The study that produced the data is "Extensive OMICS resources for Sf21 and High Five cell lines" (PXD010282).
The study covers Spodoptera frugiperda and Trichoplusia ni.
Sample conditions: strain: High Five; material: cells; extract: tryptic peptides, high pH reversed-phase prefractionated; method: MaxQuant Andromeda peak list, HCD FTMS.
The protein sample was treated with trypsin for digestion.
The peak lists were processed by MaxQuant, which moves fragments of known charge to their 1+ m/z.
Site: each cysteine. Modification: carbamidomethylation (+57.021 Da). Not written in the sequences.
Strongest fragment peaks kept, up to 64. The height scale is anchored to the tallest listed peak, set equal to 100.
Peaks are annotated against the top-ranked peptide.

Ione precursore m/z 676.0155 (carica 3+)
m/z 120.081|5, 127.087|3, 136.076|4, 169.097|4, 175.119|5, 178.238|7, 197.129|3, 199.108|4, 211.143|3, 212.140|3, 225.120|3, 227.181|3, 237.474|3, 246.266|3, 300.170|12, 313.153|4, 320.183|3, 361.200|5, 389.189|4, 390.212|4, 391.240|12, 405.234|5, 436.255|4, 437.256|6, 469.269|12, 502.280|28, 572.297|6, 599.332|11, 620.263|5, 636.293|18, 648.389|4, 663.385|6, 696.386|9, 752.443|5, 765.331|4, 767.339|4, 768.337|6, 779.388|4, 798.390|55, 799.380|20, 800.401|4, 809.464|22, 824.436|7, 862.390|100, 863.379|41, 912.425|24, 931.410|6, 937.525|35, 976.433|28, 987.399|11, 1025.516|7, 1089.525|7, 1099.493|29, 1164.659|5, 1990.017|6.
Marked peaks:
  175.119 y1 +R
  361.200 y2 +W
  636.293 y4 +QM[Oxidation]
  765.331 y5 +E
  862.390 y6 +P
  976.433 y7 +N
  1089.525 y8 +L
  389.189 b4
  502.280 b5 +L
  599.332 b6 +P
  300.170 b6^2
  696.386 b7 +P
  809.464 b8 +L
  405.234 b8^2
  937.525 b9 +Q
  469.269 b9^2
  1164.659 b11 +LN
  572.297 y4-CH4SO
  798.390 y6-CH4SO
  1025.516 y8-CH4SO
  127.087 a2
  211.143 int(LP)
  436.255 int(PPLQ)
  663.385 int(PPLQLN)
Putative peptide: GPPHLPPLQLNPEQM[Oxidation]WR, 99%
Modified residues: oxidation on M15
Precursor error: -0.4 ppm
Matched intensity: 61%
Bond coverage: 12 of 16
Measured neutral mass: 2025.025 Da